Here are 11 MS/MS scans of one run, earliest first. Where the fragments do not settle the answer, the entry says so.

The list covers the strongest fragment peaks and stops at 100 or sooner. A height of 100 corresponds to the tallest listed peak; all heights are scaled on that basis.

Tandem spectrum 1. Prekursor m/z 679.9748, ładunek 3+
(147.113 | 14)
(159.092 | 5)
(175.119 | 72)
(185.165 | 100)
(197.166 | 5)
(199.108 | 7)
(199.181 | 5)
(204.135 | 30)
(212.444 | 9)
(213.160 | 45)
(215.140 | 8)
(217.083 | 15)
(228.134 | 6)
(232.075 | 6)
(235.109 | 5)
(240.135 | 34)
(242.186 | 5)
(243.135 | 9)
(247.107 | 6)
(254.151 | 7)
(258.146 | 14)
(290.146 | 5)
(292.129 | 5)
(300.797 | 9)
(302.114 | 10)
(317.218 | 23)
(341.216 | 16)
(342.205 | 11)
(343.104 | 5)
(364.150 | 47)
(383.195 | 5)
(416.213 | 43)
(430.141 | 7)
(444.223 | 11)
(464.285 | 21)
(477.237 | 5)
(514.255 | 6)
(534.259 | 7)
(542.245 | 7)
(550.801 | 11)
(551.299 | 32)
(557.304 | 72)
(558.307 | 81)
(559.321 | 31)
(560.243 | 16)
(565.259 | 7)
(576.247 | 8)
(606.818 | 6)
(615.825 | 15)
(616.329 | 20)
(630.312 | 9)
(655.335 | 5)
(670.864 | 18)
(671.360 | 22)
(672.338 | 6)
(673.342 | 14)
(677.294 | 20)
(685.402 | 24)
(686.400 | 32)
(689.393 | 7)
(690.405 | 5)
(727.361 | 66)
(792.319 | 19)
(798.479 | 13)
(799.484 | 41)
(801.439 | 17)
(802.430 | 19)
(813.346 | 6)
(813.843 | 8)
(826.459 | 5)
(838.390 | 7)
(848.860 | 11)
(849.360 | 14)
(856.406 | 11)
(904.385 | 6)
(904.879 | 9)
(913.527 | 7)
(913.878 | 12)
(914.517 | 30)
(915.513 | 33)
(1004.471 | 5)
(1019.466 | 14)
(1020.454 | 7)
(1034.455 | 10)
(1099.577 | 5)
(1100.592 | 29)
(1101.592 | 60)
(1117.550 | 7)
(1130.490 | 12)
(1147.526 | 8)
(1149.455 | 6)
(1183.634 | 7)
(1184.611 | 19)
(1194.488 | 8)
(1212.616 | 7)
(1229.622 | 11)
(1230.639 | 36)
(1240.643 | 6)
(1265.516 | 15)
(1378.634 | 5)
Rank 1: VLEAC[Carbamidomethyl]SIAC[Carbamidomethyl]NKN[Deamidated]TC[Carbamidomethyl]PGDK (highly likely, 95%)
Precursor neutral mass: 2036.903 Da
Order not fixed by the main ion series: V1-L2, C5-S6, N10-K11, P15-D17
Identified fragments:
147.113  y1
416.213  y4
576.247  y5
677.294  y6
792.319  y7
1034.455  y9
1194.488  y10
1265.516  y11
1378.634  y12
813.346  y14^2+
848.860  y15^2+
213.160  b2
342.205  b3
1004.471  b9
904.385  y16-H2O^2+
904.879  y16-NH3^2+
185.165  a2
813.843  y14^2+ M+1
849.360  y15^2+ M+1

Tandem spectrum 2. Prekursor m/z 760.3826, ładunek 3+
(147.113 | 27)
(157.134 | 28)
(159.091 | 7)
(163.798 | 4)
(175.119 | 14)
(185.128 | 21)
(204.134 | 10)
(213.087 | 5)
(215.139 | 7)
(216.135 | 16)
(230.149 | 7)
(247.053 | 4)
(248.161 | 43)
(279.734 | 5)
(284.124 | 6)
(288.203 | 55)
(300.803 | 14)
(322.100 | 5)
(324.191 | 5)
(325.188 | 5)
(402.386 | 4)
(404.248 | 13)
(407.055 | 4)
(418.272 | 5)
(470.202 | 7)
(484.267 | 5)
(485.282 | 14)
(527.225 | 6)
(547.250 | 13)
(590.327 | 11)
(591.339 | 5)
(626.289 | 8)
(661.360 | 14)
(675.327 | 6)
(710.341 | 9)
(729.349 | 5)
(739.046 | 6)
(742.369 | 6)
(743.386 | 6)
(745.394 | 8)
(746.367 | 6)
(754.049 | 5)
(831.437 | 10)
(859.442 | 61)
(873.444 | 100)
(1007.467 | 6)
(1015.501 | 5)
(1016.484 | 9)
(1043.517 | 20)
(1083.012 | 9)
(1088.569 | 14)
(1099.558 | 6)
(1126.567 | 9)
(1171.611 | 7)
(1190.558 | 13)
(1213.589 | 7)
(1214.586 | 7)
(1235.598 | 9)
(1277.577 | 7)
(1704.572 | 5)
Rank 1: IASGRPYNPSM[Oxidation]SKPDAWGVTK isolated at M+1 (almost certain, 99%)
Precursor neutral mass: 2278.126 Da (M+1 peak)
Order not fixed by the main ion series: S3-R5, P6-Y7, P9-S10, P14-D15, G18-V19
Identified fragments:
147.113  y1
248.161  y2
404.248  y4
590.327  y5
661.360  y6
873.444  y8
1088.569  y10
1235.598  y11
710.341  y13^2+
1083.012  y20^2+
185.128  b2
485.282  b5
745.394  b7
859.442  b8
1043.517  b10
1190.558  b11
1277.577  b12
230.149  y2-H2O
1171.611  y11-CH4SO
1213.589  b12-CH4SO
1007.467  b19-NH3^2+
157.134  a2
831.437  a8
754.049  p-H2O^3+
213.087  int. PD
216.135  int. SK
284.124  int. PDA
470.202  int. PDAW
527.225  int. PDAWG
547.250  int. PSM[Oxidation]SK
626.289  int. PDAWGV
159.091  immonium W
1214.586  b12-CH4SO M+1

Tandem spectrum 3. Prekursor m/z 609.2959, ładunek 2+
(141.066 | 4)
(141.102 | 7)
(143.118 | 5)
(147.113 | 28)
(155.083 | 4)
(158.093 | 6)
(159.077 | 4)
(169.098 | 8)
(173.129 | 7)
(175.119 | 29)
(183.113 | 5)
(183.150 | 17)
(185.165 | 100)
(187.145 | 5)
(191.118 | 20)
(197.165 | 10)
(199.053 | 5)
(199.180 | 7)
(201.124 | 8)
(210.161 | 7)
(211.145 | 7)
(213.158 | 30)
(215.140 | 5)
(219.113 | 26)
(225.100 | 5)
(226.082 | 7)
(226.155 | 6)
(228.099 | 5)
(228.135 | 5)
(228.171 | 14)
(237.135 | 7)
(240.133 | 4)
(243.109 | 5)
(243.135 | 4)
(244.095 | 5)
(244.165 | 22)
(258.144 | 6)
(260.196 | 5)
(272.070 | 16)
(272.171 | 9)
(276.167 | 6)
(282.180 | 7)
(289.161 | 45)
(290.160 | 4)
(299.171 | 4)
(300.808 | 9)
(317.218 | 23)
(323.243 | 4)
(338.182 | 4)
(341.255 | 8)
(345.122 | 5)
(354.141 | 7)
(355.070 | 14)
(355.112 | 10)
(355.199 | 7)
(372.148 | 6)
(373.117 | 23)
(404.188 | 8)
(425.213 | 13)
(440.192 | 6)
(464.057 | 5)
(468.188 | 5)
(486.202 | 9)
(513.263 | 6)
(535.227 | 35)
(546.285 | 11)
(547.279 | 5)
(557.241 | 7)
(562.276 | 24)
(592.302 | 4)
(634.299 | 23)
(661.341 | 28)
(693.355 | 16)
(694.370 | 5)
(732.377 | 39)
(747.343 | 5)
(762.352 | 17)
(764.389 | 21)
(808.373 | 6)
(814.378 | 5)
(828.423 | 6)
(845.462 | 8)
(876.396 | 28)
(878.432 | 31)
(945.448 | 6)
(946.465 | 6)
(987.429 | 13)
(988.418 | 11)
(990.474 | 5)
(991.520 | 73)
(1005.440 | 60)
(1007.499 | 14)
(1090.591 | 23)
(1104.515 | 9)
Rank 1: IVENQVMDNR (highly likely, 90%)
Precursor neutral mass: 1216.577 Da
Order not fixed by the main ion series: none
Identified fragments:
175.119  y1
289.161  y2
404.188  y3
535.227  y4
634.299  y5
762.352  y6
876.396  y7
1005.440  y8
1104.515  y9
213.158  b2
158.093  y1-NH3
987.429  y8-H2O
988.418  y8-NH3
185.165  a2
354.141  int. ENQ-H2O
372.148  int. ENQ

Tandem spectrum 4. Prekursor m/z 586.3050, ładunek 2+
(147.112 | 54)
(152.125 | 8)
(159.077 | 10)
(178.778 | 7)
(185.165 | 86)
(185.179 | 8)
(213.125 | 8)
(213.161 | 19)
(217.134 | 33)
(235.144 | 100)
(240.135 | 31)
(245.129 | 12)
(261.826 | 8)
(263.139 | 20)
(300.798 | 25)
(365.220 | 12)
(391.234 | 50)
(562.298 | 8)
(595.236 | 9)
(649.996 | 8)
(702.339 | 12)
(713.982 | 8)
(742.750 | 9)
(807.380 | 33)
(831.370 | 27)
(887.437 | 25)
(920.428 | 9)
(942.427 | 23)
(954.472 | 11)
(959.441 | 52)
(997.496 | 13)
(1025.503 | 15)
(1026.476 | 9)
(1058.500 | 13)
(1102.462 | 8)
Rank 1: LVQEVTDFAK and a sodium ion in place of a proton (+21.982 Da), position not fixed by the fragments (highly likely, 90%)
Precursor neutral mass: 1170.595 Da
Identified fragments:
147.112  y1
365.220  y3
702.339  y6
831.370  y7
959.441  y8
1058.500  y9
213.161  b2
807.380  b7
954.472  b8
1025.503  b9
942.427  y8-NH3
185.165  a2
997.496  a9

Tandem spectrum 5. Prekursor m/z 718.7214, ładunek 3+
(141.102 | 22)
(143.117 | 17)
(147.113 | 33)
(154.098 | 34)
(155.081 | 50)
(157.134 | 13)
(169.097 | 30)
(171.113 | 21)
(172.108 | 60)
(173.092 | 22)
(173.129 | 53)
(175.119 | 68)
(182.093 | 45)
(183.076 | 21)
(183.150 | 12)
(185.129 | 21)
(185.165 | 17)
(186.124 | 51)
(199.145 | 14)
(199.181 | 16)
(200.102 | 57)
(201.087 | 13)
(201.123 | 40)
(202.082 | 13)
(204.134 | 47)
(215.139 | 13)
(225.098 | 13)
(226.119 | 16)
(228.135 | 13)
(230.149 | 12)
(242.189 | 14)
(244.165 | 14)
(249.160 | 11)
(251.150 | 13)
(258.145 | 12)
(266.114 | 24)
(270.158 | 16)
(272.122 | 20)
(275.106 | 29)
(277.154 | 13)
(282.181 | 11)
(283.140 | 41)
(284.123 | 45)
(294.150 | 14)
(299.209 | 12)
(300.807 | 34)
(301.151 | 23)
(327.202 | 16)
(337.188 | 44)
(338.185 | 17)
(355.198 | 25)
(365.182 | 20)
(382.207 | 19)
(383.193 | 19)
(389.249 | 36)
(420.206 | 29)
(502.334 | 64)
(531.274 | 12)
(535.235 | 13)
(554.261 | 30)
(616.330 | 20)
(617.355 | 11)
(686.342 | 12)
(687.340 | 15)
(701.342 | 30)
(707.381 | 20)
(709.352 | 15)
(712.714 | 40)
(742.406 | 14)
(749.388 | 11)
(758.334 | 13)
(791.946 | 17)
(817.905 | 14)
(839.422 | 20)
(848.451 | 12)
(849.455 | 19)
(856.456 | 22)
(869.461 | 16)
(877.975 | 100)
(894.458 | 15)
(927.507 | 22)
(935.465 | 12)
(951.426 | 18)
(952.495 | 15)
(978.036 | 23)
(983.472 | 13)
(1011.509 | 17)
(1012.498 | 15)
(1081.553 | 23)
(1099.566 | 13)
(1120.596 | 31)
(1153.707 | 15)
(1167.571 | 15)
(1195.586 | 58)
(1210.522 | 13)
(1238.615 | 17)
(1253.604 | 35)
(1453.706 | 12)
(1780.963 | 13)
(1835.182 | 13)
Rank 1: QATVGDVNTDRPGLLDLK[Carbamidomethyl]GK (highly likely, 90%)
Precursor neutral mass: 2153.142 Da
Order not fixed by the main ion series: Q1-A2, N8-D10, R11-L15
Identified fragments:
147.113  y1
204.134  y2
389.249  y3
502.334  y4
617.355  y5
1153.707  y10
742.406  y13^2+
791.946  y14^2+
849.455  y15^2+
877.975  y16^2+
927.507  y17^2+
978.036  y18^2+
200.102  b2
301.151  b3
186.124  y2-H2O
869.461  y16-NH3^2+
182.093  b2-H2O
183.076  b2-NH3
283.140  b3-H2O
284.123  b3-NH3
382.207  b4-H2O
383.193  b4-NH3
554.261  b6-H2O
817.905  b16-H2O^2+
172.108  a2
712.714  p-H2O^3+
258.145  int. TVG
272.122  int. VGD

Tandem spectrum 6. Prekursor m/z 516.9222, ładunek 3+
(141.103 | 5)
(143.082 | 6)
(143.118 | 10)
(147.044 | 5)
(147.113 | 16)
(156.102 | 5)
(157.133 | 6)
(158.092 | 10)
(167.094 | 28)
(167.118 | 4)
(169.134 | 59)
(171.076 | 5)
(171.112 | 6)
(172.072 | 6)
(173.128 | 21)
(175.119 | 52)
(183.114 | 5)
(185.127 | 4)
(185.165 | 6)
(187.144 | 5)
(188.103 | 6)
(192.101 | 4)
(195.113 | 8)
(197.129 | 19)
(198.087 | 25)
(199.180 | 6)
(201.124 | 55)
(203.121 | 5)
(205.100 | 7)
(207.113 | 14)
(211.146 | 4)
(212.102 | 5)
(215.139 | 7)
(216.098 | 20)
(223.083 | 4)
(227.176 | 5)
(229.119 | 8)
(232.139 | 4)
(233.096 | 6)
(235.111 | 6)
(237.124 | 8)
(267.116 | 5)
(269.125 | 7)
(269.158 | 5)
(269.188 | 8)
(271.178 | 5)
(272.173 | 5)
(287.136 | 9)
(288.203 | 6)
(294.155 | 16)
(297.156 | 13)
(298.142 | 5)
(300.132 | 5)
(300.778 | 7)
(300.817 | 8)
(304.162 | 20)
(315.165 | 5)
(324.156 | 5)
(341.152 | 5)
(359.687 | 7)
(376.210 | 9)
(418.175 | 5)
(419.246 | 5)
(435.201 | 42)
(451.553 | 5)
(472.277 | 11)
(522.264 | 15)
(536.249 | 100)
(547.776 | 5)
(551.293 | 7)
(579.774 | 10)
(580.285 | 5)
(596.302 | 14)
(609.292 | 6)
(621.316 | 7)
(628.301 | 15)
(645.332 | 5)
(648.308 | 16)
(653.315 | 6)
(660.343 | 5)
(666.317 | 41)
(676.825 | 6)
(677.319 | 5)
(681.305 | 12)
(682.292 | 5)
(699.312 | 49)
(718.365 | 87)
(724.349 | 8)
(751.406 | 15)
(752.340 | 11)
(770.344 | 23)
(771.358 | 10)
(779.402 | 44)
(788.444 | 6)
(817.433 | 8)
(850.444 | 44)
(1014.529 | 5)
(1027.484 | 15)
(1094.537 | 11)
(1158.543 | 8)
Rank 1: DIVH[Carbamidomethyl]SGLAYTMER (about even, 60%); [Carbamidomethyl]-DIVHSGLAYTMER (less likely, 15%)
Precursor neutral mass: 1547.745 Da
Identified fragments, assuming the first:
175.119  y1
304.162  y2
435.201  y3
536.249  y4
699.312  y5
770.344  y6
1027.484  y9
229.119  b2
522.264  b4
609.292  b5
666.317  b6
779.402  b7
850.444  b8
158.092  y1-NH3
287.136  y2-NH3
418.175  y3-NH3
681.305  y5-H2O
682.292  y5-NH3
341.152  y5-H2O^2+
752.340  y6-H2O
648.308  b6-H2O
201.124  a2
751.406  a7
143.118  int. GL-CO
157.133  int. LA-CO
171.112  int. GL
185.127  int. LA
205.100  int. TM-CO
233.096  int. TM
294.155  int. VH[Carbamidomethyl]

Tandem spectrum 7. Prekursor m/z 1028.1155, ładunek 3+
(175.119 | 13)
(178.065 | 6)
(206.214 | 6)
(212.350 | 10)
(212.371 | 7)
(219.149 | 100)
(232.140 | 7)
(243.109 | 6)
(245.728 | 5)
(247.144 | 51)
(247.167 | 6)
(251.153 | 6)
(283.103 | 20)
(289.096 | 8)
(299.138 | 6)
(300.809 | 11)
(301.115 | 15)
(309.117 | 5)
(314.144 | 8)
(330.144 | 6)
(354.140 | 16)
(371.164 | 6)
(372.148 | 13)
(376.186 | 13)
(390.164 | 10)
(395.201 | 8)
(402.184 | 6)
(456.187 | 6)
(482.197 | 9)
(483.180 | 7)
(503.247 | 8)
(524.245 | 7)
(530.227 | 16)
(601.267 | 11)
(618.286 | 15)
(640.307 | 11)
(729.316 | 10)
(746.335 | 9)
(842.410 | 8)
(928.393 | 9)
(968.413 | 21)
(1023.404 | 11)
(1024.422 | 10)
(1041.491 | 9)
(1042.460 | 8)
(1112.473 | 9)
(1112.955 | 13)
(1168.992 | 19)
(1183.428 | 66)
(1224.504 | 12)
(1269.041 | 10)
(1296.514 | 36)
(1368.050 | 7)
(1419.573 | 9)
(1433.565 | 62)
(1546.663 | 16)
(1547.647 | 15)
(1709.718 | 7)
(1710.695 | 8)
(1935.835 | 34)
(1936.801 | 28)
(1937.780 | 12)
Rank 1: FVEGNAQLC[Carbamidomethyl]QPEYIHIC[Carbamidomethyl]D[Dehydrated]GSEEEYGR (about even, 40%); FVEGNAQLC[Carbamidomethyl]QPEYIHIC[Carbamidomethyl]DGS[Dehydrated]EEEYGR (less likely, 20%); FVEGNAQLC[Carbamidomethyl]QPEYIHIC[Carbamidomethyl]DGSE[Dehydrated]EEYGR (less likely, 15%); FVEGNAQLC[Carbamidomethyl]QPEYIHIC[Carbamidomethyl]DGSEE[Dehydrated]EYGR (less likely, 15%)
Precursor neutral mass: 3081.325 Da
Identified fragments, assuming the first:
175.119  y1
232.140  y2
395.201  y3
524.245  y4
1023.404  y9
1183.428  y10
1296.514  y11
1433.565  y12
1546.663  y13
1709.718  y14
1935.835  y16
968.413  y16^2+
1112.473  y18^2+
1168.992  y19^2+
247.144  b2
376.186  b3
618.286  b6
746.335  b7
1224.504  y20-NH3^2+
530.227  b5-NH3
601.267  b6-NH3
729.316  b7-NH3
842.410  b8-NH3
219.149  a2
243.109  int. GNA
283.103  int. EGN-H2O
289.096  int. C[Carbamidomethyl]Q
301.115  int. EGN
314.144  int. NAQ
371.164  int. GNAQ
372.148  int. EGNA
390.164  int. PEY
503.247  int. PEYI
640.307  int. PEYIH

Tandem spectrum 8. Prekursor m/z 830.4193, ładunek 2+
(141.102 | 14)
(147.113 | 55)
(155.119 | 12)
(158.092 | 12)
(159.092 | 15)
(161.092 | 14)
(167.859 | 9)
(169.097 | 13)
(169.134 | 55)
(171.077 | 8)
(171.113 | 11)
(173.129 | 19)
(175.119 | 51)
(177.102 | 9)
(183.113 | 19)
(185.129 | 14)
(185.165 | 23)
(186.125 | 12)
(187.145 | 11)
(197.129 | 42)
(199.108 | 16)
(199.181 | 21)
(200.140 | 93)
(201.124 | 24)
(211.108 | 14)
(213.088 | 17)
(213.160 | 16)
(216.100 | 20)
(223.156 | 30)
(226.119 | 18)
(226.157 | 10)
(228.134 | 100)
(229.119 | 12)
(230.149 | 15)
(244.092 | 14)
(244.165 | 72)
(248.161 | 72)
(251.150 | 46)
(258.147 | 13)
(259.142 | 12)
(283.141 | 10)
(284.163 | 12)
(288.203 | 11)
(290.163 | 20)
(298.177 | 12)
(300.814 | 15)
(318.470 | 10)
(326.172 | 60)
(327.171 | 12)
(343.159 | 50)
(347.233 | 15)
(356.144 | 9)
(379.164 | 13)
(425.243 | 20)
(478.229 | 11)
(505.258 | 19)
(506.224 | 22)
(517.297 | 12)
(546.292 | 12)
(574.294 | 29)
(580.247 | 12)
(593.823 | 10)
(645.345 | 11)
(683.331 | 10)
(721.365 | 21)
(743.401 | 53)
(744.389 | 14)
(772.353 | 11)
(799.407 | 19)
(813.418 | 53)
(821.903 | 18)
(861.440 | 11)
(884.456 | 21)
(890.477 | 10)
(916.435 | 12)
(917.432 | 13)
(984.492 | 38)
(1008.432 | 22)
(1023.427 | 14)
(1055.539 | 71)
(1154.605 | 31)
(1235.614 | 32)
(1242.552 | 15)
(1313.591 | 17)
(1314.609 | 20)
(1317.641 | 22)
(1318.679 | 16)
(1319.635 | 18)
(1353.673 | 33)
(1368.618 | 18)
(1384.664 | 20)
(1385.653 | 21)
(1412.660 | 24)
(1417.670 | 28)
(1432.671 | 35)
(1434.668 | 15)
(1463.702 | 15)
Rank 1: NLDYVATSINEAVTK + a sodium ion in place of a proton (+21.982 Da) (site open) (highly likely, 90%)
Precursor neutral mass: 1658.824 Da
Identified fragments:
147.113  y1
248.161  y2
347.233  y3
683.331  y6
984.492  y9
1055.539  y10
1154.605  y11
1317.641  y12
1432.671  y13
228.134  b2
343.159  b3
506.224  b4
1242.552  b11
1313.591  b12
1412.660  b13
230.149  y2-H2O
211.108  b2-NH3
200.140  a2
478.229  a4
1384.664  a13
821.903  p-NH3^2+

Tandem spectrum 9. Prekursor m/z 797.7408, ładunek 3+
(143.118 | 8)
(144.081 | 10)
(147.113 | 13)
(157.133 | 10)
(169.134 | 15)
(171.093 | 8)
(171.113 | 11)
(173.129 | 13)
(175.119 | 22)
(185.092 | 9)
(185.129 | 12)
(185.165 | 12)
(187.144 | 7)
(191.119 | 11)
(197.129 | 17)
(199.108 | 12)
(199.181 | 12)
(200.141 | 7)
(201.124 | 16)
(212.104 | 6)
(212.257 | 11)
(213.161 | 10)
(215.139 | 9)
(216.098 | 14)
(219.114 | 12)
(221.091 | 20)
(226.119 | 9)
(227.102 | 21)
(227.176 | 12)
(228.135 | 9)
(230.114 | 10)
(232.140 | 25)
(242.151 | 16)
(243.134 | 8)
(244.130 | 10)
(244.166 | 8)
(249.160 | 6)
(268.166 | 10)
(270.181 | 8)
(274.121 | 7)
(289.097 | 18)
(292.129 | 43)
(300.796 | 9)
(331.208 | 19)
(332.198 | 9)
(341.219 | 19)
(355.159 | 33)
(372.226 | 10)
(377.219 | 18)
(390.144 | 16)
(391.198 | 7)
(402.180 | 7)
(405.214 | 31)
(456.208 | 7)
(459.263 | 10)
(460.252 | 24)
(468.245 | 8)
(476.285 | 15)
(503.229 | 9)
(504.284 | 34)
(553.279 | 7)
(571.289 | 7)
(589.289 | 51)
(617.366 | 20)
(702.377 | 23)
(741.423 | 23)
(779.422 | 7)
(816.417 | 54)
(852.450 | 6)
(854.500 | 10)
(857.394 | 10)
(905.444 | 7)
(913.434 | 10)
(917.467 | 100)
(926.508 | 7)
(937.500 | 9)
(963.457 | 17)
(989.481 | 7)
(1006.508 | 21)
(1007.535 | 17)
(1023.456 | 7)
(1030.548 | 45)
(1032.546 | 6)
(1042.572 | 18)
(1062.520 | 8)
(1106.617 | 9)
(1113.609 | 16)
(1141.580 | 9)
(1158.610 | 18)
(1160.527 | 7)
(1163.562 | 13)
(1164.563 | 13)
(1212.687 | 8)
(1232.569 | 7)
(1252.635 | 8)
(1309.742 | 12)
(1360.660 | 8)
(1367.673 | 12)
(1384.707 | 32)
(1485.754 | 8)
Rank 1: YGALVIC[Carbamidomethyl]QTPEQITNLEEVGR isolated at M+1 (almost certain, 99%)
Precursor neutral mass: 2390.201 Da (M+1 peak)
Order not fixed by the main ion series: Y1-G2, C7-Q8, P10-E11
Identified fragments:
175.119  y1
232.140  y2
331.208  y3
460.252  y4
589.289  y5
702.377  y6
816.417  y7
917.467  y8
1030.548  y9
1158.610  y10
1384.707  y12
1485.754  y13
221.091  b2
292.129  b3
405.214  b4
504.284  b5
617.366  b6
905.444  b8
1006.508  b9
1360.660  b12
571.289  y5-H2O
1141.580  y10-NH3
1367.673  y12-NH3
274.121  b3-H2O
989.481  b9-NH3
377.219  a4
476.285  a5
157.133  int. AL-CO
171.113  int. TP-CO
185.129  int. AL
185.165  int. LV-CO
187.144  int. IT-CO
197.129  int. IT-H2O
199.108  int. TP
200.141  int. NL-CO
212.104  int. QT-H2O
213.161  int. LV
215.139  int. IT
216.098  int. TN
227.102  int. PE
228.135  int. NL
230.114  int. QT
242.151  int. QI
243.134  int. LE
289.097  int. C[Carbamidomethyl]Q
341.219  int. GALV
355.159  int. PEQ
390.144  int. C[Carbamidomethyl]QT
402.180  int. IC[Carbamidomethyl]Q
456.208  int. QTPE
468.245  int. PEQI
503.229  int. IC[Carbamidomethyl]QT

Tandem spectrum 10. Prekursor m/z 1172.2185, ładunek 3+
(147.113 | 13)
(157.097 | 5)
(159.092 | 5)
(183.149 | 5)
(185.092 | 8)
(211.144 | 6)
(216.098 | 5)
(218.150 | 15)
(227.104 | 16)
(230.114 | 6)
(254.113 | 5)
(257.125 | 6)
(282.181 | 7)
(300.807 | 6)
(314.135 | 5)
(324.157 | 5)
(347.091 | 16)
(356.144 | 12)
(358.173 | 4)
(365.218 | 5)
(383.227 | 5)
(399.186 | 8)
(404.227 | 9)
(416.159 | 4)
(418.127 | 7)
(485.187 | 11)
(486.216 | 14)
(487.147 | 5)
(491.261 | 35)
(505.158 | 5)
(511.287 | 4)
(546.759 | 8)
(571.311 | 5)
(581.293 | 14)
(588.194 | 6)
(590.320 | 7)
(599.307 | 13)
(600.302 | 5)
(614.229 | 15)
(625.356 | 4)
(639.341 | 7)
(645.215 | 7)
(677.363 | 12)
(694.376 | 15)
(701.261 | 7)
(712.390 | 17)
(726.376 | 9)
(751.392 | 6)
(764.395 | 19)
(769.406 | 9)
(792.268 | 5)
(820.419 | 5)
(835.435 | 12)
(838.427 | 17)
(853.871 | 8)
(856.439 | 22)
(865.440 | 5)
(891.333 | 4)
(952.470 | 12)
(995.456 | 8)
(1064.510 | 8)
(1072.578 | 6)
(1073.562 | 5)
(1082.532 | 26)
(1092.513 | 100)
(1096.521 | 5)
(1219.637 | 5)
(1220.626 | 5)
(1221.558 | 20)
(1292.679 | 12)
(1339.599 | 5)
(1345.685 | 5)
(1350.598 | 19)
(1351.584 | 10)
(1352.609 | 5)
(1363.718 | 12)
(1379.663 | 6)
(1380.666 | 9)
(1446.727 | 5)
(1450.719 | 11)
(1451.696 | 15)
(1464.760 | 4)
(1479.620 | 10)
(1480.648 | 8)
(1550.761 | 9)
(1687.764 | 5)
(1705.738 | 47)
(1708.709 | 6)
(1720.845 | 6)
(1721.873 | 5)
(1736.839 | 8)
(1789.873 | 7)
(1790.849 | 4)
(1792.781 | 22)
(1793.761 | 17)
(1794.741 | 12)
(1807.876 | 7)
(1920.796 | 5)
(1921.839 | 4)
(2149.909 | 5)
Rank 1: SPSVDLLGSPEPLATQQSPEEEEPC[Carbamidomethyl]ASSVSWAK isolated at M+2 (highly likely, 95%)
Precursor neutral mass: 3513.634 Da (M+2 peak)
Order not fixed by the main ion series: S1-P2, S3-D5, P10-E11, P12-L13, P19-E20
Identified fragments:
147.113  y1
218.150  y2
404.227  y3
491.261  y4
590.320  y5
677.363  y6
764.395  y7
835.435  y8
995.456  y9
1092.513  y10
546.759  y10^2+
1221.558  y11
1350.598  y12
1479.620  y13
1705.738  y15
1792.781  y16
1920.796  y17
2149.909  y19
185.092  b2
486.216  b5
599.307  b6
712.390  b7
769.406  b8
856.439  b9
1082.532  b11
1292.679  b13
1363.718  b14
1464.760  b15
1720.845  b17
1807.876  b18
254.113  b3-H2O
581.293  b6-H2O
694.376  b7-H2O
751.392  b8-H2O
838.427  b9-H2O
1064.510  b11-H2O
1345.685  b14-H2O
1446.727  b15-H2O
1789.873  b18-H2O
1790.849  b18-NH3
157.097  a2
571.311  a6
183.149  int. PL-CO
211.144  int. PL
216.098  int. QS
227.104  int. PE
230.114  int. TQ
257.125  int. QQ
282.181  int. PLA
314.135  int. SPE
324.157  int. PEP
356.144  int. PEE
358.173  int. TQQ
383.227  int. PLAT
399.186  int. PSVD
416.159  int. PC[Carbamidomethyl]AS
485.187  int. PEEE
511.287  int. PLATQ
614.229  int. PEEEE
625.356  int. PSVDLL
639.341  int. PLATQQ
159.092  immonium W

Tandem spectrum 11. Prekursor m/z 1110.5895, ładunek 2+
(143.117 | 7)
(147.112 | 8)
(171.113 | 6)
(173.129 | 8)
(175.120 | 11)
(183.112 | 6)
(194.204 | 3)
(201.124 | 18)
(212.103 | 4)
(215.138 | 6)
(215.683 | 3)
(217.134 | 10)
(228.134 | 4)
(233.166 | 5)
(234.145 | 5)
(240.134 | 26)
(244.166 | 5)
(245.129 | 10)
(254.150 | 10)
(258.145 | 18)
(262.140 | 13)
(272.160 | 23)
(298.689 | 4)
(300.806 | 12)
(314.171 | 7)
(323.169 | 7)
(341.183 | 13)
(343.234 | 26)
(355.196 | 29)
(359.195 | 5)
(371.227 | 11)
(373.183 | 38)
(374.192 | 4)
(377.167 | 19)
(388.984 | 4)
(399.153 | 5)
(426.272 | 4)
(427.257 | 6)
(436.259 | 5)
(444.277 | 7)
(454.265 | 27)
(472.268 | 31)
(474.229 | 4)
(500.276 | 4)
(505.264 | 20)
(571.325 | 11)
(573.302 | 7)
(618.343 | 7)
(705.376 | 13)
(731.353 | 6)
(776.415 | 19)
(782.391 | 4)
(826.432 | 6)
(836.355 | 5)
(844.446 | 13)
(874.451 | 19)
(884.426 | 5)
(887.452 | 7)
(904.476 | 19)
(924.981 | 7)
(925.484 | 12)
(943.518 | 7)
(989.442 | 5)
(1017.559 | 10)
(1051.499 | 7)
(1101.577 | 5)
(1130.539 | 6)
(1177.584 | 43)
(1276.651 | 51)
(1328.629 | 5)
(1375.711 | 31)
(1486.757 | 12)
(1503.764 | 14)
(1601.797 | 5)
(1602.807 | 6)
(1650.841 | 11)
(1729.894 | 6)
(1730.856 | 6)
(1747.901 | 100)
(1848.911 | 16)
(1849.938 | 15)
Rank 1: VTGLTPFQVVC[Carbamidomethyl]LQASLKDDK isolated at M+1 (almost certain, 99%)
Precursor neutral mass: 2219.164 Da (M+1 peak)
Order not fixed by the main ion series: V1-T2
Identified fragments:
147.112  y1
262.140  y2
377.167  y3
505.264  y4
618.343  y5
705.376  y6
776.415  y7
904.476  y8
1017.559  y9
1177.584  y10
1276.651  y11
1375.711  y12
1503.764  y13
1650.841  y14
1747.901  y15
874.451  y15^2+
924.981  y16^2+
201.124  b2
258.145  b3
371.227  b4
472.268  b5
844.446  b8
943.518  b9
887.452  y8-NH3
1486.757  y13-NH3
1729.894  y15-H2O
1730.856  y15-NH3
183.112  b2-H2O
240.134  b3-H2O
454.265  b5-H2O
826.432  b8-H2O
173.129  a2
343.234  a4
444.277  a5
1101.577  p-NH3^2+
143.117  int. GL-CO
171.113  int. GL
215.138  int. LT
217.134  int. PF-CO
228.134  int. QV
245.129  int. PF
254.150  int. TGL-H2O
272.160  int. TGL
373.183  int. PFQ
571.325  int. PFQVV
731.353  int. PFQVVC[Carbamidomethyl]
925.484  y16^2+ M+1

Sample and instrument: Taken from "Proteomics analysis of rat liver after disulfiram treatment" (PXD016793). Organism: Rattus norvegicus. The study asks how long-term dietary disulfiram changes the liver proteome in relation to its anti-obesity effects. Male Sprague-Dawley rats were fed standard diet alone or supplemented with a low or high dose of disulfiram for 12 weeks (8 per group). Livers were analysed by label-free proteomics. Conditions of this sample: strain: Sprague-Dawley; material: liver; treatment: disulfiram; dose: 100 mg/kg body weight; medium: standard diet; time: 12 weeks. The proteins were cleaved with trypsin. Mass spectrometer Q Exactive, fragmentation HCD.